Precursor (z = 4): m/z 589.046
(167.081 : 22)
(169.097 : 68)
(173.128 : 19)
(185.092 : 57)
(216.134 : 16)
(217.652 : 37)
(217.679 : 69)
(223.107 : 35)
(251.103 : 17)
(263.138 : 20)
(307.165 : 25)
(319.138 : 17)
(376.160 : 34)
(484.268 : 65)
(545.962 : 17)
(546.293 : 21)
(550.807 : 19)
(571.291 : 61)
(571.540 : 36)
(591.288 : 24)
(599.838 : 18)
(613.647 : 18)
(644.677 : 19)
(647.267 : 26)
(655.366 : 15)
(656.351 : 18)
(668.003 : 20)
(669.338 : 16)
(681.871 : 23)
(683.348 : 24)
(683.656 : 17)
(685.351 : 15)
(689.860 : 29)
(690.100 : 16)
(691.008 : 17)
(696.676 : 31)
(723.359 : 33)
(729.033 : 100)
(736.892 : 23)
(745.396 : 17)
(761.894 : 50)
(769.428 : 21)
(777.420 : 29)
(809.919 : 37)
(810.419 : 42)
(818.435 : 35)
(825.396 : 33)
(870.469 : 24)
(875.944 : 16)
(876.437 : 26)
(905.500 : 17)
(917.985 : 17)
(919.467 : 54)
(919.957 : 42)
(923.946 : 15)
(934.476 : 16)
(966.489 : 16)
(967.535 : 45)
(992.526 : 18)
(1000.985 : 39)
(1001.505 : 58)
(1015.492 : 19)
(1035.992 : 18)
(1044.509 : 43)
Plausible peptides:
1) APPSYSDLGKQSRDIFSKGYH (99%)
Modifications: none
Chemical formula: C105H157N29O33
Calculated mass: 2352.1499 Da
Bonds covered: 11 of 20
From protein: Voltage-dependent anion-selective channel (HERILL_LOCUS2403, A0A7R8YN45)
Location: 2-22
Measured neutral mass: 2352.155 Da
Order not shown by the fragments: A1-P2, G9-K10, Q11-F16, S17-K18, Y20-H21
What each peak is:
(167.081 : 22) (none)
(169.097 : 68) (b2)
(173.128 : 19) (none)
(185.092 : 57) (none)
(216.134 : 16) (none)
(217.652 : 37) (none)
(217.679 : 69) (none)
(223.107 : 35) (none)
(251.103 : 17) (none)
(263.138 : 20) (none)
(307.165 : 25) (none)
(319.138 : 17) (y2)
(376.160 : 34) (y3)
(484.268 : 65) (none)
(545.962 : 17) (y14^3+)
(546.293 : 21) (y14^3+ 13C)
(550.807 : 19) (none)
(571.291 : 61) (none)
(571.540 : 36) (none)
(591.288 : 24) (y5)
(599.838 : 18) (none)
(613.647 : 18) (none)
(644.677 : 19) (none)
(647.267 : 26) (PPSYSD internal)
(655.366 : 15) (none)
(656.351 : 18) (none)
(668.003 : 20) (none)
(669.338 : 16) (y11^2+)
(681.871 : 23) (none)
(683.348 : 24) (none)
(683.656 : 17) (none)
(685.351 : 15) (b13-H2O^2+)
(689.860 : 29) (none)
(690.100 : 16) (none)
(691.008 : 17) (none)
(696.676 : 31) (y18^3+)
(723.359 : 33) (none)
(729.033 : 100) (y19^3+)
(736.892 : 23) (none)
(745.396 : 17) (none)
(761.894 : 50) (y13^2+)
(769.428 : 21) (none)
(777.420 : 29) (none)
(809.919 : 37) (y14-NH3^2+)
(810.419 : 42) (y14-NH3^2+ 13C)
(818.435 : 35) (y14^2+)
(825.396 : 33) (none)
(870.469 : 24) (none)
(875.944 : 16) (y15^2+)
(876.437 : 26) (none)
(905.500 : 17) (none)
(917.985 : 17) (none)
(919.467 : 54) (y16^2+)
(919.957 : 42) (none)
(923.946 : 15) (none)
(934.476 : 16) (none)
(966.489 : 16) (none)
(967.535 : 45) (none)
(992.526 : 18) (none)
(1000.985 : 39) (y17^2+)
(1001.505 : 58) (none)
(1015.492 : 19) (none)
(1035.992 : 18) (y18-NH3^2+)
(1044.509 : 43) (y18^2+)

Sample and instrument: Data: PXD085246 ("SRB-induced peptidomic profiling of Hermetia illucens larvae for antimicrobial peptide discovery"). The sample under study is from Hermetia illucens. Sample details: material: whole larvae; time: fifth-instar larvae, 24 h after challenge; treatment: untreated control; extract: 8 M urea lysate, ultrafiltration filtrate (peptides). Take into account that no protease digestion was applied to these peptides. Tandem mass spectra were obtained on Q Exactive HF-X by means of HCD fragmentation.